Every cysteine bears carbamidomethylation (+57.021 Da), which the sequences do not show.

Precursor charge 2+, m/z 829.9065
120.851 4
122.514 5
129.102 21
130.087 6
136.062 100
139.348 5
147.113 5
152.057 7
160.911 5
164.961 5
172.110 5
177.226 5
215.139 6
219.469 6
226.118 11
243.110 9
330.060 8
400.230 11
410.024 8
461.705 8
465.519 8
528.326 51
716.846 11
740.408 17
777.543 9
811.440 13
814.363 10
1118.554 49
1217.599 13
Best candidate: NGAQAVCFAPDKPQR, confident
Molecular formula: C70H111N23O22S; Theoretical neutral mass: 1657.7995 Da; Error: -0.6 ppm; Bond coverage: 7 of 14; Measured neutral mass: 1657.798 Da
Explained peaks:
y3: 400.230
y4: 528.326
y6: 740.408
y7: 811.440
y9: 1118.554
y10: 1217.599
b3: 243.110

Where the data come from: The peptides come from proteins digested with trypsin.